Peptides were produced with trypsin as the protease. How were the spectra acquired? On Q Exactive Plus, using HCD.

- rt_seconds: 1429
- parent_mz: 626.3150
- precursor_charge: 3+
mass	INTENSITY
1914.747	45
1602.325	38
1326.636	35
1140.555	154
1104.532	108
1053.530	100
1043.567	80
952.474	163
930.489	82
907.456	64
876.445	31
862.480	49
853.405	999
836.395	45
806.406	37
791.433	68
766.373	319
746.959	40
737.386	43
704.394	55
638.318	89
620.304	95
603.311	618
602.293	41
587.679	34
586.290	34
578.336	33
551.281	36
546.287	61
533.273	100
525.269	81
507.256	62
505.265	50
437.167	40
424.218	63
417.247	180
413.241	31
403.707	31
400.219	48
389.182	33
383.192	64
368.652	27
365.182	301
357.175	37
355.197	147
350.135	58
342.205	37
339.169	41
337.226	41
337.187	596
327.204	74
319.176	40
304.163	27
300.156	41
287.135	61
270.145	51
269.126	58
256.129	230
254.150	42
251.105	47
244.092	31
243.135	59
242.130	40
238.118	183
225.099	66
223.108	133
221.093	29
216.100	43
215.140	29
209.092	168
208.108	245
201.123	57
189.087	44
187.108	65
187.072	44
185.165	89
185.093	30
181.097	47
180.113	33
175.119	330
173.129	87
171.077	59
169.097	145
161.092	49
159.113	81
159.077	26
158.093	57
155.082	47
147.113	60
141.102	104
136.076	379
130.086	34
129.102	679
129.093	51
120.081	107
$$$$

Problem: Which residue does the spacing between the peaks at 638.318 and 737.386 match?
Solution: The match is valine (V): gap 99.068, residue mass 99.068.

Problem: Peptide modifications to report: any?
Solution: Negative.

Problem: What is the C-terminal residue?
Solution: Arginine, written R.

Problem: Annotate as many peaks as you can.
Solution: 175.119 -> y1 | 304.163 -> y2 | 417.247 -> y3 | 546.287 -> y4 | 603.311 -> y5 | 766.373 -> y6 | 853.405 -> y7 | 952.474 -> y8 | 1053.530 -> y9 | 1140.555 -> y10 | 620.304 -> y11^2+ | 1326.636 -> y12 | 383.192 -> b4 | 551.281 -> b6 | 638.318 -> b7 | 737.386 -> b8 | 158.093 -> y1-NH3 | 287.135 -> y2-NH3 | 400.219 -> y3-NH3 | 586.290 -> y5-NH3 | 209.092 -> b2-H2O | 365.182 -> b4-H2O | 533.273 -> b6-H2O | 806.406 -> b9-H2O | 907.456 -> b10-H2O | 256.129 -> a3 | 355.197 -> a4 | 141.102 -> int. PA-CO | 155.082 -> int. PG | 159.077 -> int. AS | 159.113 -> int. SV-CO | 161.092 -> int. ST-CO | 169.097 -> int. PA | 171.077 -> int. ST-H2O | 173.129 -> int. TV-CO | 187.072 -> int. GE | 187.108 -> int. SV | 189.087 -> int. ST | 201.123 -> int. TV | 215.140 -> int. EL-CO | 221.093 -> int. YG | 223.108 -> int. SY-CO | 243.135 -> int. EL | 251.105 -> int. SY | 254.150 -> int. PGV | 300.156 -> int. GEL | 350.135 -> int. YGE | 437.167 -> int. SYGE | 136.076 -> imm Y

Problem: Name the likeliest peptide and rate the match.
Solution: EPGVPASVSTVSYGELER, probability 0.99

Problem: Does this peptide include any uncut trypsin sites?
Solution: There are none.

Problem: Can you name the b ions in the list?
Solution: b4, b6, b7 and b8.

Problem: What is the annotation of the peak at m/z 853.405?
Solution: At m/z 853.405 the ion is y7, which denotes the last 7 residues (SYGELER), charge 1+.

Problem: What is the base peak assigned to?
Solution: The signal at m/z 853.405 corresponds to y7, namely the last 7 residues (SYGELER), charge 1+.